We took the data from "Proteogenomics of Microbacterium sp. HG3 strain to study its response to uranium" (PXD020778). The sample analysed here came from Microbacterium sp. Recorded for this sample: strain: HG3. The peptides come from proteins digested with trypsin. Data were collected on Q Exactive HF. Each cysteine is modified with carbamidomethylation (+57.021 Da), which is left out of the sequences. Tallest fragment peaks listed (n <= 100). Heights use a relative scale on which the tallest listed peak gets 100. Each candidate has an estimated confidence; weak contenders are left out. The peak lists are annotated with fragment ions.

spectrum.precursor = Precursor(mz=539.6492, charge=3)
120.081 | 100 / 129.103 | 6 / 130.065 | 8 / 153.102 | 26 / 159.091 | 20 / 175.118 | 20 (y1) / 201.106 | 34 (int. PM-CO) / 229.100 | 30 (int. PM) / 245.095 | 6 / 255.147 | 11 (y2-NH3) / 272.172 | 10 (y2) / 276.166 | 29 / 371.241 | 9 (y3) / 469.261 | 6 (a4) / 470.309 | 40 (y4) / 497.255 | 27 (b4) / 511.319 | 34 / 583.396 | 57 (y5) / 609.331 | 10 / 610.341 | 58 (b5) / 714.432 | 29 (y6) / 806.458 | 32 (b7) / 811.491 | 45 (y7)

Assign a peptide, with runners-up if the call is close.
M[Oxidation]LHVLPVPMIVVPR (firm, 99%)

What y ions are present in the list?
y1, y2, y3, y4, y5, y6 and y7.

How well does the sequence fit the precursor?
The calculated m/z comes out at 539.6508, for an error of -3.0 ppm.

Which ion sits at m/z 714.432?
m/z 714.432 represents y6, namely the last 6 residues (MIVVPR), charge 1+.